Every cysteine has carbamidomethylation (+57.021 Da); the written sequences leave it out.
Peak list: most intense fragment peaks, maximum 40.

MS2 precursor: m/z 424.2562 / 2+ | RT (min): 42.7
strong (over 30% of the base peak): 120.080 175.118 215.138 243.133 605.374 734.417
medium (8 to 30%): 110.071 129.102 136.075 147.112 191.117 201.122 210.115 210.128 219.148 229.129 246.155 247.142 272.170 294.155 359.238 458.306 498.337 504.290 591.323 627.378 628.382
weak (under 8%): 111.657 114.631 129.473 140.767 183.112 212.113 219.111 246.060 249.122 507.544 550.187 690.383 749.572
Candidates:
1) IEFVIAR (confident)
Theoretical neutral mass: 846.4963 Da
Precursor error: +1.8 ppm
Backbone bonds with an ion: 6 of 6
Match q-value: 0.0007
Order taken from the database: none
Explained peaks:
| m/z | ion |
|---|---|
| 120.080 | imm F |
| 175.118 | y1 |
| 215.138 | a2 |
| 219.148 | internal FV-CO |
| 229.129 | y2-NH3 |
| 243.133 | b2 |
| 246.155 | y2 |
| 247.142 | internal FV |
| 359.238 | y3 |
| 458.306 | y4 |
| 605.374 | y5 |
| 734.417 | y6 |

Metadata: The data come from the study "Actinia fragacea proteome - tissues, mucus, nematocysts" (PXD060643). The biological material was derived from Actinia fragacea. Sample details: extract: SDT buffer protein extract, trypsin digest. enzyme=trypsin. The mass spectrometer used for acquisition was Q Exactive HF.